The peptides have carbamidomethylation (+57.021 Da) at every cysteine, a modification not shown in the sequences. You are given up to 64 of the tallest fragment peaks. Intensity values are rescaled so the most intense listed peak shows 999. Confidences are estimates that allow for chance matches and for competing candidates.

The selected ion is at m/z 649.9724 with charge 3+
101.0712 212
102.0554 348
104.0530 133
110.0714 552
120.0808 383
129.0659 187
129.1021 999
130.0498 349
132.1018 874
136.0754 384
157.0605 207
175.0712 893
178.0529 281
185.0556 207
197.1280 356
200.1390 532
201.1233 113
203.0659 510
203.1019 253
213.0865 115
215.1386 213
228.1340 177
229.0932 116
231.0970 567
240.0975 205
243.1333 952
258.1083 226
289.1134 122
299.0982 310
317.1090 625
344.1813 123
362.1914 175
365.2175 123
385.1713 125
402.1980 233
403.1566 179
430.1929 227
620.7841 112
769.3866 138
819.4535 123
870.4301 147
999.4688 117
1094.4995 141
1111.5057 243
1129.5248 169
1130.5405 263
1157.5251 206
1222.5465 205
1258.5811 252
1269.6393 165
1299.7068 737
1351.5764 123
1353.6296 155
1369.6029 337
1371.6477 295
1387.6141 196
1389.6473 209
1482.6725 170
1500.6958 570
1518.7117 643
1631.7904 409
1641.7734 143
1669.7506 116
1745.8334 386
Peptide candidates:
- DSNIEQMSSHKSEITEL | fairly confident
PTMs: none
Precursor error: +3.2 ppm
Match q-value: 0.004
Source protein: Keratin, type I cytoskeletal 10 (Krt10, P02535)
Protein's organism: Mus musculus
Neutral mass: 1946.895 Da
Marked peaks:
  101.0712 imm Q
  102.0554 imm E
  104.0530 imm M
  110.0714 imm H
  132.1018 y1
  175.0712 a2
  185.0556 b2-H2O
  197.1280 internal IT-H2O
  200.1390 internal NI-CO
  203.0659 b2
  203.1019 internal TE-CO
  213.0865 internal TE-H2O
  215.1386 internal IT
  228.1340 internal NI
  231.0970 internal TE
  240.0975 internal EQ-H2O
  243.1333 y2-H2O
  258.1083 internal EQ
  289.1134 a3
  299.0982 b3-H2O
  317.1090 b3
  344.1813 y3-H2O
  362.1914 y3
  402.1980 a4
  430.1929 b4
  1371.6477 y12-H2O
  1500.6958 y13-H2O
  1518.7117 y13
  1631.7904 y14
  1669.7506 b15-H2O
  1745.8334 y15

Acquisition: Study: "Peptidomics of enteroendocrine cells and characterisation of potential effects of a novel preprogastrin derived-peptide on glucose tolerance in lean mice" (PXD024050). Species: Mus musculus. The spectra come from peptides that were not subjected to protease digestion. Note that the instrument was Q Exactive.